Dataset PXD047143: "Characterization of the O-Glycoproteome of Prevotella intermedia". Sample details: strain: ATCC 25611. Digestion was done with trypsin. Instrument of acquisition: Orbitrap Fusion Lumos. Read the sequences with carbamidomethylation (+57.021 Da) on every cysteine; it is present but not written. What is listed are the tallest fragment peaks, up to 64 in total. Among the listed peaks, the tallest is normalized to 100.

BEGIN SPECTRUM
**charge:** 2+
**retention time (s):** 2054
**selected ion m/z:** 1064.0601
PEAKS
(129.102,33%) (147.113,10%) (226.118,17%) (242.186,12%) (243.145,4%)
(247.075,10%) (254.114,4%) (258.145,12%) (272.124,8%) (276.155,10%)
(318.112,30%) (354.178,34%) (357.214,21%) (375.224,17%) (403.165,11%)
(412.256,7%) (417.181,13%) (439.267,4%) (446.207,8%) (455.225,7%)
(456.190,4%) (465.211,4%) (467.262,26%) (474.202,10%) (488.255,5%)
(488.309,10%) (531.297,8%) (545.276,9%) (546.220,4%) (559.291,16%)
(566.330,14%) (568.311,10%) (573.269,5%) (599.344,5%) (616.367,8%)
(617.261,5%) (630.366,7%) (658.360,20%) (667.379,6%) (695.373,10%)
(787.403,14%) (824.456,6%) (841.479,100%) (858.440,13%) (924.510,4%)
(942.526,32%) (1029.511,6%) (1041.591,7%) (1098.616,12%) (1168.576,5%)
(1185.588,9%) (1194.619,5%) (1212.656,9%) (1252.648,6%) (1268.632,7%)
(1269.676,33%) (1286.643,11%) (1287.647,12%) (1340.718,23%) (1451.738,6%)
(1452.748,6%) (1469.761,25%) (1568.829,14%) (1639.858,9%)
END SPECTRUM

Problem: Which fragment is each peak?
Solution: y7 (841.479), internal PQQ (354.178), y12 (1269.676), y1-H2O (129.102), y8 (942.526), internal DMA (318.112), internal PQQL (467.262), y14 (1469.761), y13 (1340.718), b3 (357.214), b6 (658.360), y3 (375.224), internal PQ (226.118), b5 (559.291), b7 (787.403), y15 (1568.829), internal PQQLV (566.330), internal DMAV (417.181), b8 (858.440), y10 (1098.616), y2-H2O (258.145), b13 iso1 (1287.647), b2 (242.186), b13 (1286.643), y2 (276.155), y4 (488.309), y1 (147.113), internal PQQLVE (695.373), internal DM (247.075), y11 (1212.656), y16 (1639.858), b12 (1185.588), a5 (531.297), y5 (616.367), internal KDMA (446.207), internal TPQQ (455.225), y9 (1041.591), b13-H2O (1268.632), a6 (630.366), b10 (1029.511), y7-NH3 (824.456), y14-H2O iso1 (1452.748), y12-NH3 (1252.648), y14-H2O (1451.738), b12-NH3 (1168.576), b4 (488.255), y5-NH3 (599.344), y8-H2O (924.510)

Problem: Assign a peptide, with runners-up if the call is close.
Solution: LKDMAVEAGNGVTPQQLVEK, very high, 99%

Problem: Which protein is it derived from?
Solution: Putative peptidyl-prolyl cis-trans isomerase (PIOMA14_I_1800, A0A0S3ULB6), residues 260 to 279; number of other genes with the same peptide: 10.

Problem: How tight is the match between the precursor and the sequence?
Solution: Taking 1064.0594 as the calculated m/z, the error equals +0.7 ppm.

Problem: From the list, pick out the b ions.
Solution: b2, b3, b4, b5, b6, b7, b8, b10, b12 and b13.